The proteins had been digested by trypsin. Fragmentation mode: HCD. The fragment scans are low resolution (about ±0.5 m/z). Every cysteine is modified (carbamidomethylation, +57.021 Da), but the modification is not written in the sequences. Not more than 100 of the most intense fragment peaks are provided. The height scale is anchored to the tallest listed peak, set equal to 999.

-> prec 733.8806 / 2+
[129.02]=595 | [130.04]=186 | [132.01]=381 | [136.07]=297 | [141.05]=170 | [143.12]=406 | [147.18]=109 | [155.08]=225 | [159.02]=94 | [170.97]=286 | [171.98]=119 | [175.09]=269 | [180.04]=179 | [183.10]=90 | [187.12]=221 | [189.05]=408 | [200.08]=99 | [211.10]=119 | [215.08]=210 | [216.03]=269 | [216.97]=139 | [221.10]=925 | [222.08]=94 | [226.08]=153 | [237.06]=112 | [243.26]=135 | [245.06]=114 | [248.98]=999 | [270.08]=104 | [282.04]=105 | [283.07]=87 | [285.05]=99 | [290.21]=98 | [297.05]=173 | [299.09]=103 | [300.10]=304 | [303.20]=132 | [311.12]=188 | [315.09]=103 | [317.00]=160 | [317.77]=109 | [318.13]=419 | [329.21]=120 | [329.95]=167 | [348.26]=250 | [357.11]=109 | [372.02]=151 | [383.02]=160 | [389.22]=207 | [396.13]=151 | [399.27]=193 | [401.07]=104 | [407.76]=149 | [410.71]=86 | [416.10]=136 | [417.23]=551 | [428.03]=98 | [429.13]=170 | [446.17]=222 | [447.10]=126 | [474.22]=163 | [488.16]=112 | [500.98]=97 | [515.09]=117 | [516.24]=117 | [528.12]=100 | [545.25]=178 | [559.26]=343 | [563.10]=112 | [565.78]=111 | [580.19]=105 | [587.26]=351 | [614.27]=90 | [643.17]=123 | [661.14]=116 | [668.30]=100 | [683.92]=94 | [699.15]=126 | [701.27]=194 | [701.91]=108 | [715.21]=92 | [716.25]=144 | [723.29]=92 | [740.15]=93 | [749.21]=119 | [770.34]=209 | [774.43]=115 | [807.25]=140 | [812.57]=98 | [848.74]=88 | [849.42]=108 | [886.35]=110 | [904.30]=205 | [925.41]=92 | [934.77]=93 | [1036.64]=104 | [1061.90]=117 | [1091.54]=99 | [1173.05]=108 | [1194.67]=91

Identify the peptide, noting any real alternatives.
#1 TFVSQPGYVGLEGL (0.99)

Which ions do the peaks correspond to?
y(1)+	132.01
y(2)+	189.05
y(3)+	318.13
y(5)+	488.16
y(6)+	587.26
b(2)+	248.98
b(3)+	348.26
b(5)+	563.10
y(3)-H2O+	300.10
b(4)-H2O+	417.23
b(5)-H2O+	545.25
b(6)-NH3+	643.17
a(2)+	221.10
immonium Y	136.07